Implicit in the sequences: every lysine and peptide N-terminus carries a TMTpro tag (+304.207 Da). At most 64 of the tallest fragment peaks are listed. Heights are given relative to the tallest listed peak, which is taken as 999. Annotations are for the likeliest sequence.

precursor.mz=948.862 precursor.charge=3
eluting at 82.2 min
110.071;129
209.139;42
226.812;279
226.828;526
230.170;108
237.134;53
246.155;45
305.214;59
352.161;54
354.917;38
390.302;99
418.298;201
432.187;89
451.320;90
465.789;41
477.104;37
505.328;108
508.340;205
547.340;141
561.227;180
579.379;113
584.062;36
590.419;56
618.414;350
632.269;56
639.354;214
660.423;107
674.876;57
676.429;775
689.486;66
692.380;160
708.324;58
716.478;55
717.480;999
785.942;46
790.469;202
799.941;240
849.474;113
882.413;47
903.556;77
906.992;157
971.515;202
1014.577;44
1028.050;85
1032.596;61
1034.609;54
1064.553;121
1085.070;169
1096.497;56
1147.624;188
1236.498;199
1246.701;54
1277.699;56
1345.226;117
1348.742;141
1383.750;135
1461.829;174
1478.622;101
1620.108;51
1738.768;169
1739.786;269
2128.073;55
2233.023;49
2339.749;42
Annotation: imm. H at 110.071 | internal HV-CO at 209.139 | internal HV at 237.134 | cleaved tag at 305.214 | internal HVD at 352.161 | a1+ at 390.302 | b1+ at 418.298 | internal PYGN at 432.187 | y1+ at 451.320 | b2+ at 505.328 | y2+ at 508.340 | internal PYGNE at 561.227 | y3+ at 579.379 | a3+ at 590.419 | b3+ at 618.414 | internal PYGNEA at 632.269 | y4+ at 676.429 | a4+ at 689.486 | y10++ at 692.380 | b4+ at 717.480 | y5+ at 790.469 | b12++ at 799.941 | b13++ at 849.474 | y6+ at 903.556 | b14++ at 906.992 | b15++ at 971.515 | y7-H2O+ at 1014.577 | b16++ at 1028.050 | y7+ at 1032.596 | b7+ at 1034.609 | y17++ at 1064.553 | b17++ at 1085.070 | y8+ at 1147.624 | y9+ at 1246.701 | b9+ at 1277.699 | b10+ at 1348.742 | y10+ at 1383.750 | b11+ at 1461.829 | y17+ at 2128.073
Call: LSLVPYGNEAIHVDELNPAGK
Certainty: 0.99
Modifications: only the fixed ones
Chemical formula: C116[13C]14H208N28[15N]4O38
Calculated mass: 2843.5678 Da
Share of listed intensity explained: 68%
Bond coverage: 17 of 20
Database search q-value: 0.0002
Observed mass: 2843.564 Da
Residues the ladder does not order: P5-G7, N8-E9

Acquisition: The digestion used trypsin. What were the spectra measured on? Orbitrap Fusion Lumos.